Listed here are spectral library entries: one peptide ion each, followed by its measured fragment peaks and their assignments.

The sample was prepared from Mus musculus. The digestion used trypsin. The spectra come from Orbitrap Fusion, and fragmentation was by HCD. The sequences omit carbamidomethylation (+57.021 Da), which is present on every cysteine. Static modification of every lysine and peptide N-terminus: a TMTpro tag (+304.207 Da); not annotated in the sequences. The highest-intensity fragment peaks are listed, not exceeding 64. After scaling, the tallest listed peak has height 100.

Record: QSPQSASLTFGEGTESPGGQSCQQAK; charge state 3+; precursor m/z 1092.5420
105.842 9
106.689 7
108.502 7
117.600 9
120.081 16 F immonium
136.428 8
138.055 20
142.837 11
149.509 9
149.519 16
149.528 16
149.537 18
149.547 42
149.556 61
149.566 100
149.577 46
149.586 36
149.595 19
149.604 15
149.613 10
149.631 9
156.333 9
168.066 15
173.498 22
226.119 14 int PQ
305.216 20 tag ion
340.163 18 int PGGQ
407.724 21
416.730 15
433.274 47 b1
451.290 14
451.322 53 y1
495.763 15
515.779 13
520.307 45 b2
522.360 64 y2
545.205 14
650.417 21 y3
682.854 44 y10²⁺
683.354 45 y10²⁺ 13C
745.419 36 b4
778.468 14 y4
884.796 16
903.484 33 b6
990.519 44 b7
1025.546 25 y6
1085.604 17 b8-H2O
1103.595 24 b8
1204.654 24 b9
1364.694 40 y10
1588.671 19
Estimated confidence: firm

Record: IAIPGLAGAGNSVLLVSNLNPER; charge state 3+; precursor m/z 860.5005
120.081 5
155.082 11 int PG
173.496 17
173.505 10
175.119 10 y1
202.083 5 int NS
240.172 8
241.094 4
268.166 10 int IPG
305.216 5 tag ion
339.204 5 int AIPG
378.752 6
384.189 10 y3-NH3
396.225 7 int PGLAG
401.215 21 y3
418.300 14 b1
435.294 14
442.205 6
451.322 17
470.813 11
489.337 34 b2
498.233 5 y4-NH3
499.324 19
515.259 15 y4
522.359 11
534.842 7
548.374 6
563.352 4
574.427 5 a3
601.418 5
602.421 100 b3
628.342 5 y5
632.433 4
638.326 5
654.327 4
654.885 18
663.890 16
669.429 6
704.421 4
707.350 4
725.357 4 y6-NH3
742.385 9 y6
756.496 31 b5
769.356 4
783.465 5
829.417 34 y7
869.579 13 b6
883.399 22
928.484 31 y8
940.616 19 b7
996.487 7
997.635 5 b8
1041.569 24 y9
1068.674 8 b9
1125.695 5 b10
1154.654 38 y10
1196.562 10
1253.720 10 y11
1284.729 8
1295.634 5
1340.752 7 y12
1454.799 4 y13
1511.813 5 y14
1512.808 6 y14 13C
Estimated confidence: firm

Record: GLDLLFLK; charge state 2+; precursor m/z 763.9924
102.055 9
110.071 6
120.081 43 F immonium
136.076 13
159.092 8
167.082 6
173.493 26
173.503 85
175.119 16
181.097 11
185.093 10
190.054 9
230.171 30
232.177 9
233.180 18
235.108 8
254.255 7
263.104 7
288.204 14
305.215 22 tag ion
361.209 7
362.236 12 b1
388.291 10
418.299 34
425.360 7
447.326 11 a2
451.321 100 y1
475.321 13 b2
476.694 8
476.746 10
476.788 10
546.360 18
549.340 13
563.403 7
564.406 45 y2
565.830 8
590.348 88 b3
613.663 7
614.385 10
632.432 10
675.440 7 a4
702.430 8
703.433 53 b4
711.475 55 y3
776.444 8
778.408 16
788.521 12 a5
816.517 79 b5
824.558 29 y4
915.532 9
916.532 10
935.589 15 a6
937.643 32 y5
963.585 73 b6
1052.668 9 y6
1076.668 39 b7
1215.169 8
1222.774 11
1297.809 9
1365.846 45
1366.844 58
1369.858 16
1370.858 33
1371.865 57
Estimated confidence: firm

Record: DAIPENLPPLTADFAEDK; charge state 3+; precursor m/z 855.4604
173.493 7
173.502 45
175.119 5
201.087 8
227.103 13
230.171 7
272.124 6
305.215 6 tag ion
308.198 12 int LPP
326.172 7
341.146 24 int PEN
381.253 5
388.288 6
391.235 9
409.245 8 int PPLT
411.186 8
416.227 18
420.242 19 b1
451.321 46 y1
459.765 12
475.322 7
482.227 13
491.281 32 b2
521.289 5
522.359 46
529.308 9
564.807 8
565.310 10
566.350 9 y2
576.370 10 a3
595.309 16 int PPLTAD
604.365 100 b3
621.428 11
634.375 18
637.848 10
692.463 10
695.390 18 y3
714.383 5
724.418 11
733.443 28
745.903 6
754.404 28 y11²⁺
766.430 13 y4
821.505 5
830.458 15 b5
837.497 6
850.432 42
861.502 19
913.500 11 y5
918.523 13
936.568 8
944.503 28 b6
1003.621 6
1028.525 7 y6
1031.605 14
1032.567 6
1057.588 31 b7
1099.563 5 y7
1128.608 21
1145.653 7
1274.681 5
1411.748 5
1508.801 5
1848.443 6
Estimated confidence: firm

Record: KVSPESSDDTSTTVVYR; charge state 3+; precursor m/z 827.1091
110.071 6
111.001 4
111.060 5
114.304 6
114.479 5
122.085 5
138.055 13
141.724 5
157.836 5
162.390 5
163.672 6
172.619 6
173.494 58
173.503 100
175.119 18 y1
189.950 6
205.042 6
225.496 6
233.181 9
234.317 7
236.153 6
236.324 7
263.862 8
305.215 14 tag ion
349.375 8
361.169 8
369.264 22 b1²⁺
396.068 8
404.801 13
418.798 15 b2²⁺
462.314 31 b3²⁺
476.704 9
476.746 12
476.785 15
476.818 10
575.358 16 b5²⁺
579.382 7
604.956 9
681.469 9
694.185 8
777.418 13 b9²⁺
821.110 14 parent-H2O³⁺
825.446 11 y7
868.976 10
926.498 30 y8
978.444 8
1041.520 26 y9
1130.665 8
1137.580 11
1159.597 24
1160.096 39
1330.609 13 y12
1331.615 15 y12 13C
1556.714 27 y14
1643.740 11 y15
1743.814 12
1848.495 10
Estimated confidence: firm

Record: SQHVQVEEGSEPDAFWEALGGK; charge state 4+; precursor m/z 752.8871
120.081 36 F immonium
149.525 6
149.535 6
149.543 10
149.553 15
149.564 30
149.574 18
149.584 12
159.092 67 W immonium
170.060 5
173.503 6
197.129 6
213.088 25 int PD
226.119 7
230.171 13
284.125 18 int PDA
299.103 7
305.215 8 tag ion
316.130 18 int WE
329.187 15 b3²⁺
334.157 6 int FW
378.722 12 b4²⁺
403.197 7
418.300 7
442.751 27 b5²⁺
451.322 25 y1
492.286 21 b6²⁺
508.344 49 y2
520.305 7 b2
556.807 25 b7²⁺
564.362 7
565.365 100 y3
565.415 6
619.374 8
621.328 22 b8²⁺
649.839 13 b9²⁺
655.963 6
657.365 9 b3
658.360 5
678.449 24 y4
684.350 21 b10-H2O²⁺
693.355 18 b10²⁺
734.871 7
743.877 7
748.871 57 b11-H2O²⁺
749.485 18 y5
756.433 10 b4
757.373 10
757.877 84 b11²⁺
863.917 59 b13²⁺
878.524 8 y6
884.492 10 b5
885.441 6
890.426 11 b14-H2O²⁺
899.435 51 b14²⁺
954.505 7
958.976 8
972.971 18 b15²⁺
983.566 12 b6
1048.567 6
1050.094 6
1087.629 5
1112.604 11 b7
1514.745 10 b11
Estimated confidence: firm